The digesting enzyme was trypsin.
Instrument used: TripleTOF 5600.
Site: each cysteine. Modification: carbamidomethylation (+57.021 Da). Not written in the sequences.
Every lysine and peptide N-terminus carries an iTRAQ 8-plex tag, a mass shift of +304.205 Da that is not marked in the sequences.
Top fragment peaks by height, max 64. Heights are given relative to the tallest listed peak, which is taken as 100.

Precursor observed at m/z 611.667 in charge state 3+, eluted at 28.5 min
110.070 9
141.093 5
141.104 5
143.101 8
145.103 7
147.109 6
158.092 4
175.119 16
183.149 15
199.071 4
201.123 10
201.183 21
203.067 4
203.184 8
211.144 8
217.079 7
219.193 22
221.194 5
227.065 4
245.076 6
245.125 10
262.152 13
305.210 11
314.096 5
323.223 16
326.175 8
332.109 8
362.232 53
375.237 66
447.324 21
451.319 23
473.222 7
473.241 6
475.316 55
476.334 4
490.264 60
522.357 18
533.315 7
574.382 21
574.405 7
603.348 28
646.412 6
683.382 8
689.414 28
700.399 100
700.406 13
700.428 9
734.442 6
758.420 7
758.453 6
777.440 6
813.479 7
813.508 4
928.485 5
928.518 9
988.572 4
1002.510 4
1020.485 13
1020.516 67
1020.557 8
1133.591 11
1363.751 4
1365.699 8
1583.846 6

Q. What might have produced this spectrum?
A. {"GIVDSEDLPLN(+0.98)ISR": "99%"}

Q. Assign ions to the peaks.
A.
175.119 → y1
262.152 → y2
375.237 → y3
490.264 → y4
603.348 → y5
700.399 → y6
813.479 → y7
928.518 → y8
362.232 → b1
475.316 → b2
574.382 → b3
689.414 → b4
1020.516 → b7
1133.591 → b8
158.092 → y1-NH3
245.125 → y2-NH3
473.241 → y4-NH3
683.382 → y6-NH3
758.420 → b5-H2O
1002.510 → b7-H2O
447.324 → a2
183.149 → int LP-CO
201.123 → int IS
203.067 → int DS
211.144 → int LP
227.065 → int ED-H2O
245.076 → int ED
314.096 → int DSE-H2O
332.109 → int DSE
305.210 → cleaved tag

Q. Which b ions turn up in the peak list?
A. b1, b2, b3, b4, b7 and b8.

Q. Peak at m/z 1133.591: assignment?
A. m/z 1133.591 is assigned as b8, that is, the first 8 residues (GIVDSEDL), charge 1+.

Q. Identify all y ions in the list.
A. y1, y2, y3, y4, y5, y6, y7 and y8.

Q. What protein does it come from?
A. Histidine kinase/HSP90-like ATPase domain-containing protein (Ahy_A07g031110, A0A445C2X2), residues 358 to 371 (not unique: other genes encoding it, 2).